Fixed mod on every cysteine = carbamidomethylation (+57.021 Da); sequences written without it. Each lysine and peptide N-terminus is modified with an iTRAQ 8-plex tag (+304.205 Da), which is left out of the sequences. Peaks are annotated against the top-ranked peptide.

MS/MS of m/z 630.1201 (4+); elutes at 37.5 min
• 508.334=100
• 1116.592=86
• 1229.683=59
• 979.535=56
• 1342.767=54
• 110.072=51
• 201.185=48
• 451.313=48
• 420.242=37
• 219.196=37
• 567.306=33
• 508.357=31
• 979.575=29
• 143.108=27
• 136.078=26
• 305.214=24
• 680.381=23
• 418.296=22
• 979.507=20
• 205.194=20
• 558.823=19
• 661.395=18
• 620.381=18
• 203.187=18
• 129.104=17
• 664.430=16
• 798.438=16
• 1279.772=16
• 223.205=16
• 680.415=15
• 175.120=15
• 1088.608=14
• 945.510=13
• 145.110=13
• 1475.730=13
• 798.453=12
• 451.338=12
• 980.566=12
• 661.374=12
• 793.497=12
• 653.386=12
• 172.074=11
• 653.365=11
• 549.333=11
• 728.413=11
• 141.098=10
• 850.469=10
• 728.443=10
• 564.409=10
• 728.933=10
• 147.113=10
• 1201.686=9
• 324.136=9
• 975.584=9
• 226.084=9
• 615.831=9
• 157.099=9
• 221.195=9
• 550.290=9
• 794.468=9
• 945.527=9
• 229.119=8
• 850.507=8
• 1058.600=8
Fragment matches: 451.313 is y1 +K | 508.334 is y2 +G | 664.430 is y4 +GV | 420.242 is b1 +D | 567.306 is b2 +F | 680.381 is b3 +L | 850.507 is b5 +LG | 979.535 is b6 +E | 1116.592 is b7 +H | 1229.683 is b8 +L | 1342.767 is b9 +L | 728.443 is b10^2+ +L | 1088.608 is a7 | 1201.686 is a8 | 110.072 is imm(H) | 305.214 is whole tag
Top candidate: DFLLGEHLLLVGNQGVGK
Estimated probability: 99%
Other possibilities: n/a
Theoretical neutral mass: 2516.4576 Da
Share of listed intensity explained: 46%
Bond coverage: 12 of 17
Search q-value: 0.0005
From protein: VWFA domain-containing protein (VWA8, A0ABI7Y807)
Protein's organism: Felis catus
Neutral mass: 2516.451 Da

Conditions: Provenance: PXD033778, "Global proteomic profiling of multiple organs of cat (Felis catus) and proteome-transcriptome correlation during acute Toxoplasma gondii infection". organism=Felis catus. Recorded for this sample: time: 7 days post-infection. Peptides were generated by digestion with trypsin. Instrument: TripleTOF 5600.